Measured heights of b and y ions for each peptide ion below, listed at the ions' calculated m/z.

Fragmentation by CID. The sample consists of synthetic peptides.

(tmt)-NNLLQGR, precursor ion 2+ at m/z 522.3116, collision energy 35
175.12  23.0 (y1)
232.14  8.0 (y2)
237.15  6.0 (y4 2+)
293.69  2.0 (y5 2+)
344.21  17.0 (b1)
360.20  13.0 (y3)
458.26  55.0 (b2)
473.28  40.0 (y4)
571.34  71.0 (b3)
586.37  27.0 (y5)
684.42  100.0 (b4)
700.41  24.0 (y6)
812.48  58.0 (b5)
869.50  43.0 (b6)

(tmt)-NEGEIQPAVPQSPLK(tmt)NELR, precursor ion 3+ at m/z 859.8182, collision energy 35
288.20  8.0 (y2)
344.21  5.0 (b1)
444.78  1.0 (y5 2+)
473.26  12.0 (b2)
501.32  3.0 (y6 2+)
530.28  7.0 (b3)
531.29  4.0 (y4)
549.85  10.0 (y7 2+)
593.36  10.0 (y8 2+)
657.39  2.0 (y9 2+)
659.32  60.0 (b4)
705.92  100.0 (y10 2+)
755.45  18.0 (y11 2+)
772.40  33.0 (b5)
790.97  2.0 (y12 2+)
839.50  43.0 (y13 2+)
888.55  2.0 (y5)
900.46  85.0 (b6)
903.53  4.0 (y14 2+)
960.07  12.0 (y15 2+)
997.52  1.0 (b7)
1001.63  7.0 (y6)
1024.08  2.0 (b15 2+)
1024.59  4.0 (y16 2+)
1053.10  16.0 (y17 2+)
1068.55  26.0 (b8)
1081.10  1.0 (b16 2+)
1098.68  17.0 (y7)
1117.62  5.0 (y18 2+)
1145.63  28.0 (b17 2+)
1167.62  48.0 (b9)
1185.72  11.0 (y8)
1202.17  10.0 (b18 2+)
1313.77  4.0 (y9)
1392.73  4.0 (b11)
1410.83  82.0 (y10)
1479.76  1.0 (b12)
1509.90  4.0 (y11)
1580.93  1.0 (y12)
1677.98  6.0 (y13)

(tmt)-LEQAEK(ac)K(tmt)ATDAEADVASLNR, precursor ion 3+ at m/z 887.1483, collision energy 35
343.25  4.0 (b1)
472.30  8.0 (b2)
489.28  4.0 (y4)
560.32  3.0 (y5)
600.36  6.0 (b3)
659.38  38.0 (y6)
664.40  17.0 (b7 2+)
671.39  5.0 (b4)
699.92  14.0 (b8 2+)
750.45  9.0 (b9 2+)
774.41  7.0 (y7)
800.44  10.0 (b5)
807.96  100.0 (b10 2+)
843.48  11.0 (b11 2+)
845.45  15.0 (y8)
908.00  16.0 (b12 2+)
930.50  13.0 (y15 2+)
943.52  12.0 (b13 2+)
970.54  4.0 (b6)
974.49  4.0 (y9)
995.03  4.0 (y16 2+)
1001.03  65.0 (b14 2+)
1030.54  6.0 (y17 2+)
1045.53  40.0 (y10)
1050.56  7.0 (b15 2+)
1086.08  17.0 (b16 2+)
1094.57  7.0 (y18 2+)
1129.60  3.0 (b17 2+)
1159.10  10.0 (y19 2+)
1160.55  8.0 (y11)
1243.16  9.0 (b19 2+)
1261.60  6.0 (y12)
1332.64  5.0 (y13)
1398.84  1.0 (b8)

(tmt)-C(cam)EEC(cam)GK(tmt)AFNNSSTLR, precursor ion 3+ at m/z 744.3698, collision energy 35
288.20  4.0 (y2)
389.25  6.0 (y3)
390.20  20.0 (b1)
396.20  2.0 (y7 2+)
469.74  1.0 (y8 2+)
476.28  7.0 (y4)
505.26  1.0 (y9 2+)
519.24  33.0 (b2)
563.31  15.0 (y5)
611.80  82.0 (b6 2+)
647.32  76.0 (b7 2+)
648.29  64.0 (b3)
677.36  16.0 (y6)
683.89  13.0 (y10 2+)
712.40  65.0 (y11 2+)
720.85  66.0 (b8 2+)
777.88  69.0 (b9 2+)
791.40  30.0 (y7)
792.41  100.0 (y12 2+)
808.32  15.0 (b4)
834.90  57.0 (b10 2+)
856.93  77.0 (y13 2+)
865.34  14.0 (b5)
878.41  43.0 (b11 2+)
921.93  82.0 (b12 2+)
938.47  39.0 (y8)
972.45  55.0 (b13 2+)
1009.51  35.0 (y9)
1029.00  99.0 (b14 2+)
1222.60  3.0 (b6)
1366.76  1.0 (y10)

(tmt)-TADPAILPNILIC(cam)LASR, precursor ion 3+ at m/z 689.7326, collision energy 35
262.15  25.6 (y2)
333.19  6.4 (y3)
360.20  3.8 (y6 2+)
402.26  6.4 (b2)
416.74  2.6 (y7 2+)
446.27  10.3 (y4)
473.28  19.2 (y8 2+)
517.28  20.5 (b3)
530.30  2.6 (y9 2+)
578.83  100.0 (y10 2+)
606.30  38.5 (y5)
614.33  19.2 (b4)
635.37  25.6 (y11 2+)
685.37  1.3 (b5)
719.39  28.2 (y6)
727.43  5.1 (y13 2+)
798.46  59.0 (b6)
832.47  23.1 (y7)
833.47  12.8 (y15 2+)
868.99  14.1 (y16 2+)
911.54  59.0 (b7)
945.55  3.8 (y8)
1008.59  1.3 (b8)
1059.60  3.8 (y9)
1122.64  2.6 (b9)
1156.65  41.0 (y10)
1269.73  2.6 (y11)

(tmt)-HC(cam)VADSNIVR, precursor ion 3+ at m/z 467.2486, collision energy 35
175.12  6.0 (y1)
184.12  1.0 (b1 2+)
251.16  1.0 (y4 2+)
264.13  40.0 (b2 2+)
274.19  8.0 (y2)
313.67  100.0 (b3 2+)
349.19  56.0 (b4 2+)
367.23  30.0 (b1)
387.27  9.0 (y3)
406.70  46.0 (b5 2+)
437.24  6.0 (y8 2+)
450.22  9.0 (b6 2+)
501.31  12.0 (y4)
507.24  8.0 (b7 2+)
517.26  15.0 (y9 2+)
527.26  21.0 (b2)
563.78  17.0 (b8 2+)
588.35  29.0 (y5)
613.31  6.0 (b9 2+)
626.33  8.0 (b3)
697.37  3.0 (b4)
703.37  54.0 (y6)
774.41  76.0 (y7)
812.39  2.0 (b5)
873.48  3.0 (y8)

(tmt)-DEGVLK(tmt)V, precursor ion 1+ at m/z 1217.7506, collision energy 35
345.20  1.0 (b1)
474.24  5.0 (b2)
475.34  10.0 (y2)
531.26  6.0 (b3)
588.43  14.0 (y3)
630.33  17.0 (b4)
687.50  3.0 (y4)
743.41  19.0 (b5)
744.52  25.0 (y5)
873.56  73.0 (y6)
1100.67  100.0 (b6)

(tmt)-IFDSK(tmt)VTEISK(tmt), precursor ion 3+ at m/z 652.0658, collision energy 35
343.25  8.0 (b1)
376.28  7.0 (y1)
463.31  12.0 (y2)
490.32  4.0 (b2)
525.32  15.0 (b5 2+)
574.86  12.0 (b6 2+)
576.39  17.0 (y3)
605.35  51.0 (b3)
625.38  8.0 (b7 2+)
631.91  5.0 (y7 2+)
675.42  100.0 (y8 2+)
689.90  29.0 (b8 2+)
692.38  1.0 (b4)
705.43  8.0 (y4)
732.94  6.0 (y9 2+)
746.44  16.0 (b9 2+)
789.96  8.0 (b10 2+)
806.48  49.0 (y5)
905.55  5.0 (y6)
1148.71  2.0 (b6)

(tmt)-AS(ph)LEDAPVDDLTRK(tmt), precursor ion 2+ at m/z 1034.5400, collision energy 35
301.21  1.0 (b1)
376.28  27.0 (y1)
468.21  2.0 (b2)
532.38  3.0 (y2)
538.32  2.0 (y7 2+)
581.29  2.0 (b3)
622.36  7.0 (y9 2+)
633.42  3.0 (y3)
679.88  2.0 (y10 2+)
710.33  4.0 (b4)
744.40  3.0 (y11 2+)
746.51  20.0 (y4)
800.94  6.0 (y12 2+)
825.36  15.0 (b5)
846.91  66.0 (b13 2+)
861.54  27.0 (y5)
884.44  7.0 (y13 2+)
896.40  9.0 (b6)
976.56  100.0 (y6)
993.45  37.0 (b7)
1075.63  2.0 (y7)
1092.52  3.0 (b8)
1172.68  7.0 (y8)
1207.54  11.0 (b9)
1243.72  42.0 (y9)
1322.57  8.0 (b10)
1358.75  6.0 (y10)
1435.66  3.0 (b11)
1487.79  3.0 (y11)
1536.70  1.0 (b12)
1600.87  2.0 (y12)
1692.80  5.0 (b13)